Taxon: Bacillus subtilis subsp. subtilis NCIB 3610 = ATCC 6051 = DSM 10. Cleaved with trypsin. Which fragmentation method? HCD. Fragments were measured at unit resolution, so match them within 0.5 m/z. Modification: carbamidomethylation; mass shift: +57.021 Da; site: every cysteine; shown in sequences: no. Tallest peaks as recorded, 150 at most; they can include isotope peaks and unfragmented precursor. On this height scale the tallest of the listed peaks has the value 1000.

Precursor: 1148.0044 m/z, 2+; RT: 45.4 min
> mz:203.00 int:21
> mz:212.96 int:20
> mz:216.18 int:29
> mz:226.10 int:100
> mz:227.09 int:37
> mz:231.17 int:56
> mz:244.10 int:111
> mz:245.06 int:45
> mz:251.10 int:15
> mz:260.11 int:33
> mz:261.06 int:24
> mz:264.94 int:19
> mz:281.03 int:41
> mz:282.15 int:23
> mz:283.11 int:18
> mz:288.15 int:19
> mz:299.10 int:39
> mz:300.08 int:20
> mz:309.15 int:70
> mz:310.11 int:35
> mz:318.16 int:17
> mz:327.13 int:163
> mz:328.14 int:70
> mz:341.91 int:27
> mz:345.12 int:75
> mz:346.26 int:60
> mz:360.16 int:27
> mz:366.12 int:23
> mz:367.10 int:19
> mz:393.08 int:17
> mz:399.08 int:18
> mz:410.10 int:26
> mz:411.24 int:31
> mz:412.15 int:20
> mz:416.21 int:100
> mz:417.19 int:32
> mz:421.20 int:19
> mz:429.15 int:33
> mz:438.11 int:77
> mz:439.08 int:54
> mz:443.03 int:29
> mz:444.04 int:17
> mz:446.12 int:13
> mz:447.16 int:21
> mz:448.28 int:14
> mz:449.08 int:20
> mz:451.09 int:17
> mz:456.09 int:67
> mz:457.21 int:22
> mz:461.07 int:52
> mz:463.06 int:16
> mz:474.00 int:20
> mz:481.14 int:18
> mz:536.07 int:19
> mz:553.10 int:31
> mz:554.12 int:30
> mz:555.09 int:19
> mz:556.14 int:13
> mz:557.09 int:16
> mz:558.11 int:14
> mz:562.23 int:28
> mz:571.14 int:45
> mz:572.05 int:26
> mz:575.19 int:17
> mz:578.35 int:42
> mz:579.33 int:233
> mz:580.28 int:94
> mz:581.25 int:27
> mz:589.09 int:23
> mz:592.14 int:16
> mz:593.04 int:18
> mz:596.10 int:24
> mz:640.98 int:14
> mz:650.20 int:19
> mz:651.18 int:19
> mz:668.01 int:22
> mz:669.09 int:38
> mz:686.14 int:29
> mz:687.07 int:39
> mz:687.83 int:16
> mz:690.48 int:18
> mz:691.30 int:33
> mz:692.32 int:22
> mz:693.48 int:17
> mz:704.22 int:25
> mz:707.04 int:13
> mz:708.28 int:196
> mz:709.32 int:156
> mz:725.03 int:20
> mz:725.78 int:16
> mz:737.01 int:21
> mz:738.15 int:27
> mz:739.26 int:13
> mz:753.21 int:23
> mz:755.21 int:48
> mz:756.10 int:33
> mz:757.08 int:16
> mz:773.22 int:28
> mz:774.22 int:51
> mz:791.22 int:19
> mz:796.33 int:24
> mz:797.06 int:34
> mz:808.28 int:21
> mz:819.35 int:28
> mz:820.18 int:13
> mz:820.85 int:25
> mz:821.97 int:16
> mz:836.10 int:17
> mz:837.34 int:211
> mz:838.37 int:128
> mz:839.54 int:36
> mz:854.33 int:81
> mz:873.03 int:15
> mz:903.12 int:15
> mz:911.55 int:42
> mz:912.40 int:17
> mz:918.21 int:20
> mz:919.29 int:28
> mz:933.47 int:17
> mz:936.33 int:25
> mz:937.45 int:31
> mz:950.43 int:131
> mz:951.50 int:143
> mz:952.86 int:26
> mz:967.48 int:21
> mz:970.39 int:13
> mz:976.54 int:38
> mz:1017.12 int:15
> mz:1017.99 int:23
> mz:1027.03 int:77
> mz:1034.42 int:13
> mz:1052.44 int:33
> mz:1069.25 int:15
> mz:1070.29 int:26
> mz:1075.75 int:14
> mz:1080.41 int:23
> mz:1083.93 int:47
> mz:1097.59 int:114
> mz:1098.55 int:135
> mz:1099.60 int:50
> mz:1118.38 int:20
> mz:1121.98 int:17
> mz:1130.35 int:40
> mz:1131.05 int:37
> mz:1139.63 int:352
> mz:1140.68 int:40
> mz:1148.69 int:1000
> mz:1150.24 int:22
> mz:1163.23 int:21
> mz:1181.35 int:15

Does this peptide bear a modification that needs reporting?
The answer is no.

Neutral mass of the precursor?
First m/z − 1.00728, then × 2: 2293.994 Da.

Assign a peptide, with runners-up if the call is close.
ENTEDDSYDEFLEEYRLK
Certainty: firm
Other candidates: none

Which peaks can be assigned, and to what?
260.11	y2
416.21	y3
579.33	y4
708.28	y5
837.34	y6
950.43	y7
1097.59	y8
911.55	y14++
244.10	b2
345.12	b3
589.09	b5
704.22	b6
791.22	b7
1069.25	b9
691.30	y5-NH3
819.35	y6-H2O
933.47	y7-NH3
226.10	b2-H2O
327.13	b3-H2O
456.09	b4-H2O
571.14	b5-H2O
686.14	b6-H2O
687.07	b6-NH3
773.22	b7-H2O
774.22	b7-NH3
936.33	b8-H2O
1181.35	b10-NH3
446.12	a4
417.19	y3 isotope
580.28	y4 isotope
820.18	y6-H2O isotope
838.37	y6 isotope

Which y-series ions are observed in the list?
y2, y3, y4, y5, y6, y7, y8 and y14.

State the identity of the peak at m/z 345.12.
For m/z 345.12, the assignment is b3: the first 3 residues (ENT), charge 1+.